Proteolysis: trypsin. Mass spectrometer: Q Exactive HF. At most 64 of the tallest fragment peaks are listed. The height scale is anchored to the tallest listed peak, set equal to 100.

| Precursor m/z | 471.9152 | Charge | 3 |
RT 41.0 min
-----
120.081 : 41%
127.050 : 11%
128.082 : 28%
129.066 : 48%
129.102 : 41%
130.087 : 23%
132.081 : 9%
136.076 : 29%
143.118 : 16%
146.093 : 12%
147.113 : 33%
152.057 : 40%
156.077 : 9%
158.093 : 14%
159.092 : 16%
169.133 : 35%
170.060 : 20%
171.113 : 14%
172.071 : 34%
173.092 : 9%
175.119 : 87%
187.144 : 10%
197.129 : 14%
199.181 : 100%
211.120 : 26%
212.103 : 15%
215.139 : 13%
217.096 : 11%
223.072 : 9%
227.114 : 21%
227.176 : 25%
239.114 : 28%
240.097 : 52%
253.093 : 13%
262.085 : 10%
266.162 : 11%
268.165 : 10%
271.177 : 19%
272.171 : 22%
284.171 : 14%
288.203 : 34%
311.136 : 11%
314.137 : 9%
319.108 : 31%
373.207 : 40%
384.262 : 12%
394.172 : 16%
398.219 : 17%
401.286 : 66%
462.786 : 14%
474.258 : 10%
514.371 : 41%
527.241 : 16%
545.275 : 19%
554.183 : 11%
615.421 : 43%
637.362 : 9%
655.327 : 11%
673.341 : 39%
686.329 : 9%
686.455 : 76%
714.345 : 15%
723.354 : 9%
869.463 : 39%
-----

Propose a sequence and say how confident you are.
IIGGGM(ox)PVGAFGGHK (high)

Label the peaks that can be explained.
199.181 [a2], 129.102 [y1-H2O], 120.081 [Imm-F], 869.463 [b10], 673.341 [y7], 172.071 [internal GGG], 147.113 [y1], 319.108 [internal GGGM(ox)], 227.176 [b2], 130.087 [y1-NH3], 545.275 [b6], 398.219 [y4], 284.171 [y2], 266.162 [y2-H2O], 262.085 [internal GGM(ox)]

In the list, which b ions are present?
b2, b6 and b10.

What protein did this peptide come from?
Glutamate-1-semialdehyde 2,1-aminomutase (hemL, B4EUE1, Proteus mirabilis), residues 266 to 280.